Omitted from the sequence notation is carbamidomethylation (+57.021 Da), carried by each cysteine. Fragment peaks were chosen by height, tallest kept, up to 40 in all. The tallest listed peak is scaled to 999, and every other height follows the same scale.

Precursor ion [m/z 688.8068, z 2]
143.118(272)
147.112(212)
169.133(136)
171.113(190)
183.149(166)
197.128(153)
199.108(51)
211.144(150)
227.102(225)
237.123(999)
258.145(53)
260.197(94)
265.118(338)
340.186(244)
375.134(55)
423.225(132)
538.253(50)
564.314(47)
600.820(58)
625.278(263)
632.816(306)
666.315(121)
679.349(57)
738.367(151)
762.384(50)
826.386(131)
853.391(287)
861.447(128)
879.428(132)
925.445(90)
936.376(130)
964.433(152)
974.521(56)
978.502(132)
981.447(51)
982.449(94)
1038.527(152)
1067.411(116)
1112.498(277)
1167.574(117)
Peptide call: TYMQDLSDFEK [firm]
Error: +1.8 ppm | Backbone bonds with an ion: 8 of 10
Explained peaks: 147.112 y1, 237.123 a2, 258.145 y2-H2O, 265.118 b2, 375.134 MQD internal, 423.225 y3, 538.253 y4, 625.278 y5, 738.367 y6, 853.391 y7, 936.376 b8-H2O, 964.433 y8-NH3, 981.447 y8, 1112.498 y9

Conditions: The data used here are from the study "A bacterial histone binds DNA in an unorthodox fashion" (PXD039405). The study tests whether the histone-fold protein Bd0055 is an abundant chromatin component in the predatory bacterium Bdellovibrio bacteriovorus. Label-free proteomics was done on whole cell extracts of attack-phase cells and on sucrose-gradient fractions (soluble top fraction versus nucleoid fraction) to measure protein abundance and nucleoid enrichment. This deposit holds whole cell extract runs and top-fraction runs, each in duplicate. Experimental condition: organism: Bdellovibrio bacteriovorus; material: cells; extract: whole cell extract; method: Q Exactive, HCD, 120 min gradient. The digesting enzyme was trypsin. Dissociation method: HCD.